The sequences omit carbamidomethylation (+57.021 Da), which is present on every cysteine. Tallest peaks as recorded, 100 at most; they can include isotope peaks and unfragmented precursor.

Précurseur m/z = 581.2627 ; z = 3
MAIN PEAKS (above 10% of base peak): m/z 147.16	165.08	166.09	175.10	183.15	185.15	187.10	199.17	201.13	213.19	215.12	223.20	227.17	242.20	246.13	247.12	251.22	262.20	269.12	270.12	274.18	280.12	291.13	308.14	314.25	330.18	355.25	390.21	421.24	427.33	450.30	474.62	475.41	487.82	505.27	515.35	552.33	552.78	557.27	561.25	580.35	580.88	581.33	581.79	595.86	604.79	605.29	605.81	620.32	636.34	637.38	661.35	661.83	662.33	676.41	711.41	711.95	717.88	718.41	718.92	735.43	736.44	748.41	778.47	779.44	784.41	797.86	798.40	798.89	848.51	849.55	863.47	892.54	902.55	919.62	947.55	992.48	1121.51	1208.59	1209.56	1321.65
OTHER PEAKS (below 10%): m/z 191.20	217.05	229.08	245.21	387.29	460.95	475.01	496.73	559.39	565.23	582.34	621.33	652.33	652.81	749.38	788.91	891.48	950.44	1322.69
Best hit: FCILSEEDKDDQSR - 0.99
Molecular formula: C71H112N20O29S | Theoretical neutral mass: 1740.7625 Da | Precursor error: +2.2 ppm | Backbone bonds with an ion: 13 of 13 | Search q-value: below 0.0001 | Protein match: Inositol monophosphatase (Nmar_0024, A9A515) | Position in protein: 66-79 | Observed mass: 1740.766 Da
Ion assignments: y1 at 175.10 | y2-NH3 at 245.21 | y2 at 262.20 | a2 at 280.12 | b2 at 308.14 | y3 at 390.21 | b3 at 421.24 | y8++ at 496.73 | y4 at 505.27 | y9++ at 561.25 | y10++ at 604.79 | y5 at 620.32 | y11++ at 661.35 | y12++ at 717.88 | y6 at 748.41 | y6 M+1 at 749.38 | b13++ at 784.41 | y13++ at 797.86 | y7 at 863.47 | y8 at 992.48 | y9 at 1121.51 | y10 at 1208.59 | y10 M+1 at 1209.56 | y11 at 1321.65 | y11 M+1 at 1322.69

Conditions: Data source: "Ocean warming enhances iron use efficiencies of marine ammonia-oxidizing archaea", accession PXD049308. The sample is from Nitrosopumilus maritimus SCM1. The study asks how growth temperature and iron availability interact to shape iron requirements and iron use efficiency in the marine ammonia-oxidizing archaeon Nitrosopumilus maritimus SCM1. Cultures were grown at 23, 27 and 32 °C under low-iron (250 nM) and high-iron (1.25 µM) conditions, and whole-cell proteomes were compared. Conditions of this sample: strain: SCM1; material: whole cells; medium: trace metal clean medium with 1 mM ammonia. Digestion was done with trypsin. The instrument used was Orbitrap Fusion. Low-resolution MS/MS; allow 0.5 m/z on fragment masses.